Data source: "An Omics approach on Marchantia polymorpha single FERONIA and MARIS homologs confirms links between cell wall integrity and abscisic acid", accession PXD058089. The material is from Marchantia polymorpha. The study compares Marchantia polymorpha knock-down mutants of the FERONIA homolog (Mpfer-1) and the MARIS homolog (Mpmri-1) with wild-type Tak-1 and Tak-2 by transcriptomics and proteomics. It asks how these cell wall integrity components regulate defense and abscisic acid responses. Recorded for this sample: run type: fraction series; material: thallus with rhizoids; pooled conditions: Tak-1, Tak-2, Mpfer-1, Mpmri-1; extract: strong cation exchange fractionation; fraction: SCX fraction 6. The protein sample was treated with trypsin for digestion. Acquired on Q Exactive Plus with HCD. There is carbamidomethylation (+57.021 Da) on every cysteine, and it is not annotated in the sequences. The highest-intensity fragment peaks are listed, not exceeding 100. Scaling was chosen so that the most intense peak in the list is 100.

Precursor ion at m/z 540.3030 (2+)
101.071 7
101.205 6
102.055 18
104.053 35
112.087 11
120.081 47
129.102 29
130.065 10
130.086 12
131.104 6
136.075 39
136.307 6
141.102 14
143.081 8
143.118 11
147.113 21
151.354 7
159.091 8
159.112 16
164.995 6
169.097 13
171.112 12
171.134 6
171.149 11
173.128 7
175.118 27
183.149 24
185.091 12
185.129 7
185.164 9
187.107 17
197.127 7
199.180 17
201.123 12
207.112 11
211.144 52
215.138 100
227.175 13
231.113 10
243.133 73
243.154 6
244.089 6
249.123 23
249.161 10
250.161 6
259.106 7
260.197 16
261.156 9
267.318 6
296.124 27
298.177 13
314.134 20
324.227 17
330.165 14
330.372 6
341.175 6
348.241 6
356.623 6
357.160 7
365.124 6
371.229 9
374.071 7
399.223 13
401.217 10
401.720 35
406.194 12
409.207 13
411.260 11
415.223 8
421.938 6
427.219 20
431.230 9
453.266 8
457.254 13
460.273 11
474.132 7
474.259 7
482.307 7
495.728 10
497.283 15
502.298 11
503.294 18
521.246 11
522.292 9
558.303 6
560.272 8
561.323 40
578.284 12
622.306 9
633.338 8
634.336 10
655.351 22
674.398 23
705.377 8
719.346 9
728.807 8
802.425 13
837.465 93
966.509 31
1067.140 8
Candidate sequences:
1. IEYITAELK	99%
PTMs: none
Share of listed intensity explained: 34%
Cleavages seen: 7 of 8
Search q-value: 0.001
From protein: Prefoldin subunit 6 (Mp_3g06090, A0AAF6AXX0)
Residues: 83-91
Species: Marchantia polymorpha
Fragment annotation:
147.113: y1
260.197: y2
460.273: y4
561.323: y5
674.398: y6
837.465: y7
966.509: y8
243.133: b2
406.194: b3
129.102: y1-H2O
130.086: y1-NH3
371.229: y3-H2O
215.138: a2
102.055: imm. E
136.075: imm. Y